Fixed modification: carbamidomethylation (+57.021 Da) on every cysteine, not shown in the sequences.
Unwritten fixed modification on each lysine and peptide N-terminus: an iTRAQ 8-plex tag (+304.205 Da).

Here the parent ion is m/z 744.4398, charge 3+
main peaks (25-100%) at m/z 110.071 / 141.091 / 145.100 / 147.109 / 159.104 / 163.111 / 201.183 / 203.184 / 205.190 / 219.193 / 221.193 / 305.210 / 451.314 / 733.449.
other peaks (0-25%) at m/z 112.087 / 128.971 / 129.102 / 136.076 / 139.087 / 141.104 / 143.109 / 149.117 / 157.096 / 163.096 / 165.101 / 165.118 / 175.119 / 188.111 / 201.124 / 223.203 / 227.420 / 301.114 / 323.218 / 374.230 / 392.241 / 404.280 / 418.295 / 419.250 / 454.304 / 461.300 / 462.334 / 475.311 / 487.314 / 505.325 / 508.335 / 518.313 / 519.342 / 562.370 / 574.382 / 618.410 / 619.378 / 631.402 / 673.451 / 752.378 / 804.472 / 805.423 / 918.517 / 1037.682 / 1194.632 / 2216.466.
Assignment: SLLDANFEPGKK
Assignment confidence: almost certain
Modifications: only the fixed ones
Formula: C80[13C]21H167N24[15N]3O28
Calculated mass: 2230.3089 Da
Mass error: -5.1 ppm
Matched intensity: 20%
Cleavages seen: 8 of 11
Neutral mass: 2230.298 Da
Order taken from the database: F7-E8, P9-K11
Peak labels: y1 = 451.314; intact tag = 305.210; b4 = 733.449; b1 = 392.241; b2 = 505.325; b6 = 918.517; y4 = 1037.682; b8 = 1194.632; b3 = 618.410; y4++ = 519.342; b2-H2O = 487.314; b5 = 804.472

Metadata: Organism of origin: Capra hircus. Protease: trypsin. Acquisition was done on Q Exactive HF.